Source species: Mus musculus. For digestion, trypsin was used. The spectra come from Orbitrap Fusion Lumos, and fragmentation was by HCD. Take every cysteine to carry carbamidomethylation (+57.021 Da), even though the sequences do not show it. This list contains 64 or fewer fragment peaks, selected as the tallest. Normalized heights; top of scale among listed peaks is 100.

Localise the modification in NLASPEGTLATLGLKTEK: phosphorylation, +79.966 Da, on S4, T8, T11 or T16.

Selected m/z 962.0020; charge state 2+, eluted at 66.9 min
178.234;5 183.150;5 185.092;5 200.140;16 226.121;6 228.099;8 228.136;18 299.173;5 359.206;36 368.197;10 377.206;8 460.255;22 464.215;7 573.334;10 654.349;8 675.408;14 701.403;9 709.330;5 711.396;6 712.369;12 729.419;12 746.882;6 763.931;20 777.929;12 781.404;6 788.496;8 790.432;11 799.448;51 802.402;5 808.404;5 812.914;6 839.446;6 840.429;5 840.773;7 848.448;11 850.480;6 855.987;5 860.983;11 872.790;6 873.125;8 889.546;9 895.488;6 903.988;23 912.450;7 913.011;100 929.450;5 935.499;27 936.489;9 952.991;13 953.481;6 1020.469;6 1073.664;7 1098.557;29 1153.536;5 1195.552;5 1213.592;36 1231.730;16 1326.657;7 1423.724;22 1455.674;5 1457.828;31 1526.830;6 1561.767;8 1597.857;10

For y14(2+) at 729.419, y12 at 1231.730 and y14 at 1457.828, S4 gives a match and placement on T8 gives none. On the basis of y14(2+) at 729.419, y12 at 1231.730 and y14 at 1457.828, the site that fits is S4, not T11. The evidence from y6 at 675.408, y12 at 1231.730 and y14 at 1457.828 fits S4 and not T16. With the modification at S4, the peptide reads NLAS[+79.9663]PEGTLATLGLKTEK.

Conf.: 99%
Assignments: 913.011 [precursor-98(2+)], 799.448 [y16-98(2+)], 1457.828 [y14], 763.931 [y15-98(2+)], 228.136 [b2], 1231.730 [y12], 200.140 [a2], 675.408 [y6], 952.991 [precursor-18(2+)], 729.419 [y14(2+)], 368.197 [b4-98], 889.546 [y8], 936.489 [b10-98], 788.496 [y7], 377.206 [y3], 1073.664 [y10], 953.481 [precursor-17(2+)], 812.914 [y15(2+)], 855.987 [y17-98(2+)], 299.173 [b3]